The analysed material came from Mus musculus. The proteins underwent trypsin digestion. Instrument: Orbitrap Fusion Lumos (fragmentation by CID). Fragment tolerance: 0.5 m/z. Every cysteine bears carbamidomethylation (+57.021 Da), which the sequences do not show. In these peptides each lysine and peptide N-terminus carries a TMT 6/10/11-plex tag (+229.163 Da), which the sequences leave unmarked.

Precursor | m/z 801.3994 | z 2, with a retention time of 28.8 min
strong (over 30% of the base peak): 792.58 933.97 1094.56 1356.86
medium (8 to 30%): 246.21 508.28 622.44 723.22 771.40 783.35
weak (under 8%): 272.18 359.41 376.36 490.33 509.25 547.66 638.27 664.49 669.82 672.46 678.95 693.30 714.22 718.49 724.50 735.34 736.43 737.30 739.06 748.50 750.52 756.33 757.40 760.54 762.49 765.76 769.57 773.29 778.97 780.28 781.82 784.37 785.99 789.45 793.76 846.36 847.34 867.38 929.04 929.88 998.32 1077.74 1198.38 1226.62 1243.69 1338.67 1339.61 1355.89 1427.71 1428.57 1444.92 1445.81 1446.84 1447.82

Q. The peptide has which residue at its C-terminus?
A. Arginine, written R.

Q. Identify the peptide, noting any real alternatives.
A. EGYRPFDFDAR (high, 98%)

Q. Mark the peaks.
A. 246.21 is y2, 508.28 is y4, 509.25 is y4 iso1, 622.44 is y10++, 735.34 is b4, 736.43 is b4 iso1, 792.58 is parent-H2O++, 867.38 is y7, 1094.56 is b7, 1338.67 is b9-H2O, 1339.61 is b9-NH3, 1356.86 is b9, 1427.71 is b10, 1428.57 is b10 iso1

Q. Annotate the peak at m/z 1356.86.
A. m/z 1356.86 is identified as b9, representing the first 9 residues (EGYRPFDFD), charge 1+.